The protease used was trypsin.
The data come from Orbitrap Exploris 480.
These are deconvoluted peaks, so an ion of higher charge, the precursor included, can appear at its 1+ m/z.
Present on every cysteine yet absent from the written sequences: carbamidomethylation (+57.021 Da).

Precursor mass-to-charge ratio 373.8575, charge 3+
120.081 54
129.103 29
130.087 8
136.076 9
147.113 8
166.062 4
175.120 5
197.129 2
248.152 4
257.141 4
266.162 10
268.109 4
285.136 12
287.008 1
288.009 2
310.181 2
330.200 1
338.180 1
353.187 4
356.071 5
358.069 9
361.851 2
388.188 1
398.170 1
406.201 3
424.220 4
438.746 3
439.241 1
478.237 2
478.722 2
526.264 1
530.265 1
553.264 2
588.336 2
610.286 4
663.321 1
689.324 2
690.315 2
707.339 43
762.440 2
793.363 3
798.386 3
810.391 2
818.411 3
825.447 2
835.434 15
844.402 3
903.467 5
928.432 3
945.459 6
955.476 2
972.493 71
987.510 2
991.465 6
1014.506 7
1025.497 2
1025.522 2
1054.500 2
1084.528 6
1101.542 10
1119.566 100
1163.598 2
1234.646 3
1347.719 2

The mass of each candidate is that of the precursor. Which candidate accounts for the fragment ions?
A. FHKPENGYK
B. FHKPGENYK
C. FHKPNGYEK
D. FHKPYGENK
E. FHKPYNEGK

B
The counts of b and y ions that match are 8 for A, 10 for B, 7 for C, 6 for D and 6 for E.

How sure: high, 99%
Peaks accounted for: 120.081 -> imm. F | 129.103 -> y1-H2O | 130.087 -> y1-NH3 | 136.076 -> imm. Y | 147.113 -> y1 | 257.141 -> a2 | 266.162 -> int. HK | 285.136 -> b2 | 310.181 -> y2 | 398.170 -> int. PGEN | 424.220 -> y3 | 478.237 -> y8-NH3 2+ | 478.722 -> b8-NH3 2+ | 553.264 -> y4 | 610.286 -> y5 | 689.324 -> y6-H2O | 690.315 -> y6-NH3 | 707.339 -> y6 | 793.363 -> b7-NH3 | 810.391 -> b7 | 818.411 -> y7-NH3 | 835.434 -> y7 | 955.476 -> y8-NH3 | 972.493 -> y8 | 1119.566 -> precursor